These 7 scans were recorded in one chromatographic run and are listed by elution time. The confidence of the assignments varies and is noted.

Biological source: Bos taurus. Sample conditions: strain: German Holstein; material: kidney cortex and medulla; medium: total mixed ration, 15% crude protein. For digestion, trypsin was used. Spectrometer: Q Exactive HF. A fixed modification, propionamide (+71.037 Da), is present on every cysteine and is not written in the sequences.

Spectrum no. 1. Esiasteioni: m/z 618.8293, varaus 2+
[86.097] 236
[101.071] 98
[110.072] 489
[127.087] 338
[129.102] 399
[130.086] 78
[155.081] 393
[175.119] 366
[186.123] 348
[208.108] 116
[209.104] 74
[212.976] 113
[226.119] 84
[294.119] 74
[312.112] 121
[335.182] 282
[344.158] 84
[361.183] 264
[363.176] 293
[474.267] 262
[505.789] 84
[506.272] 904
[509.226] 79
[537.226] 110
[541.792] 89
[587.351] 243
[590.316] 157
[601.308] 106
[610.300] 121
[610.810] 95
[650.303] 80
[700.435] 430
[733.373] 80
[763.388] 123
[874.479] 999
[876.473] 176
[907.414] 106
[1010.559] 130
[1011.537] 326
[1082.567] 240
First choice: GPAHCLLLGER (very strong, 99%)
Theoretical neutral mass: 1235.6445 Da; Bond coverage: 9 of 10; Protein match: Nicotinate-nucleotide pyrophosphorylase [carboxylating] (QPRT, Q3T063); Observed mass: 1235.644 Da
What each peak is: [(86.097, "imm. L/I"), (110.072, "imm. H"), (127.087, "a2"), (155.081, "b2"), (175.119, "y1"), (208.108, "b3-H2O"), (209.104, "int. AH"), (226.119, "b3"), (312.112, "int. HC"), (335.182, "a4"), (344.158, "y3-NH3"), (361.183, "y3"), (363.176, "b4"), (474.267, "y4"), (506.272, "y8++"), (509.226, "a5"), (537.226, "b5"), (541.792, "y9++"), (587.351, "y5"), (590.316, "y10++"), (650.303, "b6"), (700.435, "y6"), (763.388, "b7"), (874.479, "y7"), (876.473, "b8"), (1011.537, "y8"), (1082.567, "y9")]

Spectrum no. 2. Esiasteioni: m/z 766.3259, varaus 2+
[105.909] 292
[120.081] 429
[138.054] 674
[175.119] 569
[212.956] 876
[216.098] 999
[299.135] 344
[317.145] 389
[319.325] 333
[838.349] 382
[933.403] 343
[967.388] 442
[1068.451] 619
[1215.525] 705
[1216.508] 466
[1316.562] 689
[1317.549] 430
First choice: SQTFTEECSSWR (very strong, 99%)
Theoretical neutral mass: 1530.6409 Da; Bond coverage: 6 of 11; Protein match: von Willebrand factor A domain-containing protein 8 (VWA8, F1MIM5); Observed mass: 1530.637 Da
What each peak is: [(120.081, "imm. F"), (175.119, "y1"), (216.098, "b2"), (299.135, "b3-H2O"), (317.145, "b3"), (838.349, "y6"), (967.388, "y7"), (1068.451, "y8"), (1215.525, "y9"), (1316.562, "y10")]

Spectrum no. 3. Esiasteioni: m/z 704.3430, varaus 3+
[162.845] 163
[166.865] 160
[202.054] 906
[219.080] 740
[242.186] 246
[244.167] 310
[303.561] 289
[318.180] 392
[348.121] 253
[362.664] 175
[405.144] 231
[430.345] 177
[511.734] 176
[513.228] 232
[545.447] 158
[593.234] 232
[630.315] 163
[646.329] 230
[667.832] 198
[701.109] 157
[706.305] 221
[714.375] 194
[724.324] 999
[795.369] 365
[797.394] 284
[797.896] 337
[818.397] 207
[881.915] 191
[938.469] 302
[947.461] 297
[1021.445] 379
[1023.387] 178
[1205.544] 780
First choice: AM[+15.9949]EGIFIKPSPEAPGGHDEL (strong, 90%)
Theoretical neutral mass: 2110.0041 Da; Bond coverage: 9 of 19; Protein match: Stromal cell-derived factor 2-like protein 1 (SDF2L1, Q3T083); Observed mass: 2110.007 Da
What each peak is: [(219.080, "b2"), (242.186, "int. IK"), (318.180, "int. GIF"), (348.121, "b3"), (362.664, "y7++"), (405.144, "b4"), (513.228, "y4"), (593.234, "int. PGGHDE"), (706.305, "y7-H2O"), (714.375, "b7-CH4SO"), (724.324, "y7"), (795.369, "y8"), (797.394, "y15++"), (797.896, "y15++ isotope"), (938.469, "y18-NH3++"), (1021.445, "y10"), (1205.544, "y12")]

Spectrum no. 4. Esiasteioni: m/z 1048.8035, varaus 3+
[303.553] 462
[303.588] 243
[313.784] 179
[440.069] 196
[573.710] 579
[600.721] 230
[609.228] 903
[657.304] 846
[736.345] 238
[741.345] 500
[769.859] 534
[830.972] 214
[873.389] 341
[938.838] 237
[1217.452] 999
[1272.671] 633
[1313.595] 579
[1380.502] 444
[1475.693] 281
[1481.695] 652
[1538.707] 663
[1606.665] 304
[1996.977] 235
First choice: NSMHVDM[+15.9949]ADEAYLIGPAPSQQSYLSM[+15.9949]EK (weak, 50%); or NSM[+15.9949]HVDMADEAYLIGPAPSQQSYLSM[+15.9949]EK (weak, 40%)
Protein match: Methylcrotonoyl-CoA carboxylase subunit alpha, mitochondrial (MCCC1, E1BGC1); Observed mass: 3143.389 Da
What each peak is for the first candidate: [(573.710, "b10++"), (600.721, "b11-NH3++"), (609.228, "b11++"), (657.304, "y11++"), (741.345, "y13++"), (769.859, "y14++"), (873.389, "y7"), (1217.452, "b11"), (1313.595, "y11"), (1380.502, "b12"), (1481.695, "y13"), (1538.707, "y14"), (1606.665, "b14")]

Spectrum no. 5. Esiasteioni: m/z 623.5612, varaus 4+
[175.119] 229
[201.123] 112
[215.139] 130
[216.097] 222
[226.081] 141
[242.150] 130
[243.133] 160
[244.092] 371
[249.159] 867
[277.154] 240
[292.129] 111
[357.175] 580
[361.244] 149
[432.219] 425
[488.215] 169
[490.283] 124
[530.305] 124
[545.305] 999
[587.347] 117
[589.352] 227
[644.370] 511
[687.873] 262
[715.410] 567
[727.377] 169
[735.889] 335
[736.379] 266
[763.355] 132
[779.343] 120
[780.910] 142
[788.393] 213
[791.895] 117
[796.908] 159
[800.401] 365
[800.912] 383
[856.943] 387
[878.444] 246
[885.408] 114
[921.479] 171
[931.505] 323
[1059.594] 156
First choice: NELMYQLEQDRDLQAVLQER (very strong, 99%)
Theoretical neutral mass: 2490.2173 Da; Bond coverage: 11 of 19; Protein match: ATP-dependent RNA helicase A (DHX9, Q28141); Observed mass: 2490.216 Da
What each peak is: [(175.119, "y1"), (215.139, "int. EL-CO"), (216.097, "a2"), (226.081, "b2-H2O"), (242.150, "int. QL"), (243.133, "int. EL"), (244.092, "b2"), (292.129, "int. YQ"), (357.175, "b3"), (432.219, "y3"), (488.215, "b4"), (545.305, "y4"), (644.370, "y5"), (715.410, "y6"), (727.377, "y12-NH3++"), (735.889, "y12++"), (779.343, "b6"), (791.895, "y13-NH3++"), (800.401, "y13++"), (856.943, "y14++")]

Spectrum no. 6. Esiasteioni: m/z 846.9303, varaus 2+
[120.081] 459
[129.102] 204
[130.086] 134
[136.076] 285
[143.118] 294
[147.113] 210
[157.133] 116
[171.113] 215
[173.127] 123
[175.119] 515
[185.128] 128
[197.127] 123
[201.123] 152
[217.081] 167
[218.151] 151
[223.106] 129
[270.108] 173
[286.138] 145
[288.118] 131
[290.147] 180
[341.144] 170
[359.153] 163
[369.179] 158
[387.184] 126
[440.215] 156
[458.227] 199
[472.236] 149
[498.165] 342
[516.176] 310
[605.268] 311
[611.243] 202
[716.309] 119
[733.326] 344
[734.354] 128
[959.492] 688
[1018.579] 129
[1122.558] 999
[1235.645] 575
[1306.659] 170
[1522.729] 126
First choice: AVDTALYILQWEDR (very strong, 99%)
Theoretical neutral mass: 1691.8519 Da; Bond coverage: 10 of 13; Protein match: Lysophosphatidic acid phosphatase type 6 (ACP6, A6H757); Observed mass: 1691.846 Da
What each peak is: [(136.076, "imm. Y"), (143.118, "a2"), (157.133, "int. AL-CO"), (171.113, "b2"), (175.119, "y1"), (185.128, "int. AL"), (217.081, "int. DT"), (270.108, "int. DTA-H2O"), (286.138, "b3"), (288.118, "int. DTA"), (290.147, "y2"), (369.179, "b4-H2O"), (387.184, "b4"), (440.215, "b5-H2O"), (458.227, "b5"), (605.268, "y4"), (716.309, "y5-NH3"), (733.326, "y5"), (959.492, "y7"), (1122.558, "y8"), (1235.645, "y9"), (1306.659, "y10"), (1522.729, "y12")]

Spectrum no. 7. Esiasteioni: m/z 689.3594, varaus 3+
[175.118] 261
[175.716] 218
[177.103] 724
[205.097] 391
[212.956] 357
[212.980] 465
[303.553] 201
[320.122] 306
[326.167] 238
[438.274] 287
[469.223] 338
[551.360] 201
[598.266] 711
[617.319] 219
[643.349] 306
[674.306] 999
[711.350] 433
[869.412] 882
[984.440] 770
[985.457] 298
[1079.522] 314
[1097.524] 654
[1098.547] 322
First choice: GFDPLLNLVLDGTIEYMR (very strong, 99%)
Theoretical neutral mass: 2065.0554 Da; Bond coverage: 10 of 17; Protein match: LSM7 homolog, U6 small nuclear RNA and mRNA degradation associated (LSM7, F1N6T3); Observed mass: 2065.056 Da
What each peak is: [(175.118, "y1"), (177.103, "a2"), (205.097, "b2"), (320.122, "b3"), (469.223, "y3"), (598.266, "y4"), (643.349, "b6"), (711.350, "y5"), (869.412, "y7"), (984.440, "y8"), (1079.522, "y9-H2O"), (1097.524, "y9")]